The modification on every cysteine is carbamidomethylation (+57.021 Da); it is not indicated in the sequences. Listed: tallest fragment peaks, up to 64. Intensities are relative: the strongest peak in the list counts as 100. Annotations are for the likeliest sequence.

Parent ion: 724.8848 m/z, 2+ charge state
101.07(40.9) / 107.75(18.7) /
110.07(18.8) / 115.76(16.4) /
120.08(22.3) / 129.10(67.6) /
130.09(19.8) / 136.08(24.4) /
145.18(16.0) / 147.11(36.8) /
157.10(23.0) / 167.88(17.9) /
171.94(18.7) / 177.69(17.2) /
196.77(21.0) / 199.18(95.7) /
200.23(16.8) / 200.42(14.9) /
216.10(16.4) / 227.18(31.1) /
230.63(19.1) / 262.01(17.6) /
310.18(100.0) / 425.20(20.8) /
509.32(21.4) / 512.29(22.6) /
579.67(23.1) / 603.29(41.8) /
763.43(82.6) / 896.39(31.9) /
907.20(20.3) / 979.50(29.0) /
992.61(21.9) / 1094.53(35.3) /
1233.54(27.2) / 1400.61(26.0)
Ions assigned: y1 (147.11), y2 (310.18), y3 (425.20), y6 (763.43), y8 (979.50), y9 (1094.53), b2 (227.18), y1-H2O (129.10), y1-NH3 (130.09), y10-NH3 2+ (603.29), a2 (199.18), imm(Q) (101.07), imm(Y) (136.08)
Plausible peptides:
  ILQDDTPIKDYK, 99%
PTMs: none
Chemical formula: C65H105N15O22
Intensity explained: 57%
Bonds covered: 7 of 11
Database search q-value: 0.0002
From protein: UV excision repair protein RAD23 (rad23aa, A0A8P4KBJ0)
Residues: 52-63
Protein's organism: Dicentrarchus labrax
Stretches of unproven order: D5-T6, P7-K9

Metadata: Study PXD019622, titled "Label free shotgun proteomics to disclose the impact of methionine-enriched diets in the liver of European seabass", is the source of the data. This sample is of Dicentrarchus labrax origin. Experimental condition: material: liver; time: 85 days of feeding. The sample was digested using trypsin. These spectra were measured on Q Exactive.